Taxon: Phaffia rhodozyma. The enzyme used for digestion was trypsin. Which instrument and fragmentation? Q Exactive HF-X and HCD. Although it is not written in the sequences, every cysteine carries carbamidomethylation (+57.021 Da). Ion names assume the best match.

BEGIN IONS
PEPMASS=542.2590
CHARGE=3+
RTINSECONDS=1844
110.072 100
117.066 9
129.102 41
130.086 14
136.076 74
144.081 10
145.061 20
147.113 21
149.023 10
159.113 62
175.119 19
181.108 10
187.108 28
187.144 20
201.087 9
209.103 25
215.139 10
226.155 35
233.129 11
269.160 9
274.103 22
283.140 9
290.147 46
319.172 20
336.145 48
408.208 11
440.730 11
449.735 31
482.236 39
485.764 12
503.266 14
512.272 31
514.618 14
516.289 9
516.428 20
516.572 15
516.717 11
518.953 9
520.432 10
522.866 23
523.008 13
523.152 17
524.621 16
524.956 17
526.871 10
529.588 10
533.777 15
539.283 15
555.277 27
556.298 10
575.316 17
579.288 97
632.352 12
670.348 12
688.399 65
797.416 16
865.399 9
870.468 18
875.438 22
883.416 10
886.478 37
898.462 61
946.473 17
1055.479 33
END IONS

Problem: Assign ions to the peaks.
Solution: {"y5": 579.288, "Y immonium": 136.076, "y5²⁺": 290.147, "y4": 482.236, "y9": 1055.479, "b3": 274.103, "y3": 319.172, "b2": 145.061, "y1": 175.119, "PKPES internal": 539.283, "b9": 883.416, "b9-H2O": 865.399, "a2": 117.066}

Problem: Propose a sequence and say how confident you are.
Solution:
* SGEAPKPESYPYGSR (99%)